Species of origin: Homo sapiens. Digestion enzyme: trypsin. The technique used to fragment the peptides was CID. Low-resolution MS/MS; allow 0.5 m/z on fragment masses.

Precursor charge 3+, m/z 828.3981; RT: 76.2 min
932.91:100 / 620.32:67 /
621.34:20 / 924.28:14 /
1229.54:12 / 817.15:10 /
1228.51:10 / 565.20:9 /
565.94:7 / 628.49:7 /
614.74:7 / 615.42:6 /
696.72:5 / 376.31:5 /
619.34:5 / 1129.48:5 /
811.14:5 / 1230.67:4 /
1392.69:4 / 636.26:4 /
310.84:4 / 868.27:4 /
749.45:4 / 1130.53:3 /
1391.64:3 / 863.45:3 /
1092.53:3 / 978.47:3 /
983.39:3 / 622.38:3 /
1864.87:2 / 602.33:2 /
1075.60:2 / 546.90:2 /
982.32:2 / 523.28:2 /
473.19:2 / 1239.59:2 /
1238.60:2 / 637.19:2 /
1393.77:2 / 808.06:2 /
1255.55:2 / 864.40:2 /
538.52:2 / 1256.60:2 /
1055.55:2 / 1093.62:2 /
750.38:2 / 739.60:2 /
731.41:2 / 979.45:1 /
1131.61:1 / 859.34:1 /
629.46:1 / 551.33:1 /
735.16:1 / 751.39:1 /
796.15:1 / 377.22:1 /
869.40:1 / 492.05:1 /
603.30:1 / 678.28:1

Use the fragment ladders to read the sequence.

Neutral mass 2482.172 Da (precursor m/z 828.3981, 3+).

Reading the y ions from the C-terminus, with water plus a proton (19.018) as the start:
y1 376.31: +357.29 = K(+229.16)
y2 523.28: +146.97 = F
y3 620.32: +97.04 = P
y4 749.45: +129.13 = E
y5 863.45: +114.00 = N
y6 978.47: +115.02 = D
y7 1092.53: +114.06 = N
Subtracting the last y ion from MH+: 1390.65 = residues not identified by this step

Starting from a proton (1.007), the b series reads from the N-terminus:
b ion 982.32: +981.31 = residues not identified by this step
b ion 1129.48: +147.16 = F
b ion 1228.51: +99.03 = V
b ion 1391.64: +163.13 = Y

So far the sequence reads [981.31 Da]FVYNDNEPFK[TMT6plex], with masses in place of the unread parts.

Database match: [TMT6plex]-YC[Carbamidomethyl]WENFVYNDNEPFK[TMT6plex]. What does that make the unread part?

Gap 981.31 -> [TMT6plex]-YC[Carbamidomethyl]WEN (981.422)
Total: 2482.167 Da calculated, 2482.172 Da from the precursor.

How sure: 0.99
Assignments:
620.32 → y3
621.34 → y3 isotope
1228.51 → b7
565.20 → b6^2+
628.49 → y8^2+
614.74 → b7^2+
376.31 → y1
619.34 → y8-18^2+
1129.48 → b6
310.84 → y3^2+
749.45 → y4
1130.53 → b6 isotope
1391.64 → b8
863.45 → y5
1092.53 → y7
978.47 → y6
602.33 → y3-18
1075.60 → y7-17
546.90 → y7^2+
982.32 → b5
523.28 → y2
1238.60 → y8-17
864.40 → y5 isotope
1093.62 → y7 isotope
750.38 → y4 isotope
979.45 → y6 isotope
377.22 → y1 isotope
603.30 → y3-18 isotope